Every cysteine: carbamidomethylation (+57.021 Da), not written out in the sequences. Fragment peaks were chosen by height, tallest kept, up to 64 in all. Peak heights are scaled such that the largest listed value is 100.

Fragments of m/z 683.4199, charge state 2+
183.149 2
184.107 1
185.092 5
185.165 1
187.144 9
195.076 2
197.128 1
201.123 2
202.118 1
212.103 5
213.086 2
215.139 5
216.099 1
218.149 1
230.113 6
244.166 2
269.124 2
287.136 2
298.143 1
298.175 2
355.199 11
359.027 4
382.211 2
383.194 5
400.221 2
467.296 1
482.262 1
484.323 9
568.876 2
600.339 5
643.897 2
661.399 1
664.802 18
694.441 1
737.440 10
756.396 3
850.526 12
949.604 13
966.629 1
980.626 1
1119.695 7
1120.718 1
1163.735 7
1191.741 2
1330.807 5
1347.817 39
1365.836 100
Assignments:
484.32: y4
966.63: y8
568.88: y10^2
230.11: b2
287.14: b3
400.22: b4
1191.74: b11
467.30: y4-NH3
737.44: y6-NH3
850.53: y7-NH3
949.60: y8-NH3
1119.70: y10-NH3
212.10: b2-H2O
213.09: b2-NH3
269.12: b3-H2O
382.21: b4-H2O
383.19: b4-NH3
482.26: b5-NH3
202.12: a2
1163.74: a11
1365.84: precursor
Candidate sequences: {"QTGIVLNRPVLR": "90%"}
Modifications: none
Precursor mass error: +0.0 ppm
Explained intensity: 60%
Protein: Splicing factor 3B subunit 2 (SF3B2, Q13435)
Residues: 60-71
Order not fixed by the main ion series: Q1-T2, V5-R8, P9-L11

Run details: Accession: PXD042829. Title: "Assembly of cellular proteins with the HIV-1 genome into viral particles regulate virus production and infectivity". Origin (species): Homo sapiens. Conditions of this sample: strain: SupT1; material: Flag immunoprecipitate from cell lysate. The protease here was trypsin. Mass spectrometer used: Q Exactive. The software merged each recognised isotope cluster into one peak at charge 1.